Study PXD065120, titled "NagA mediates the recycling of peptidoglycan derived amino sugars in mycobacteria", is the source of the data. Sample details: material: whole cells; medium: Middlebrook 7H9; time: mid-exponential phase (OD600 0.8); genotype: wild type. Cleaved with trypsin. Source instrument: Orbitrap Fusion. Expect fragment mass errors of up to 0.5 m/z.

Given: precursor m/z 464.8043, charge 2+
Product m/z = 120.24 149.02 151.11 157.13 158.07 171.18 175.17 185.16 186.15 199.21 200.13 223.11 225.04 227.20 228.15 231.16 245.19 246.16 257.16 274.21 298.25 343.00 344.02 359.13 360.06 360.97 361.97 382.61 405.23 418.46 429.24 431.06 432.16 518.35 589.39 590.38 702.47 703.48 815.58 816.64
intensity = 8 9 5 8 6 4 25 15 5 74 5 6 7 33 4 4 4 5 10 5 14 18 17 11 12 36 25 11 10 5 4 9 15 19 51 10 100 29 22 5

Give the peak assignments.
y1-H2O 157.13
y1 175.17
a2 199.21
b2 227.20
y2-NH3 257.16
y2 274.21
y3 405.23
y4 518.35
y5 589.39
y5 13C 590.38
y6 702.47
y6 13C 703.48
y7 815.58
y7 13C 816.64

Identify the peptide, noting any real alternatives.
1) ILLALMVR: almost certain, 99%

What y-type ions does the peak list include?
y1, y2, y3, y4, y5, y6 and y7.

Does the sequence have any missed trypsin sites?
Zero.

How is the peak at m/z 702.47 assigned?
At m/z 702.47 the ion is y6, which denotes the last 6 residues (LALMVR), charge 1+.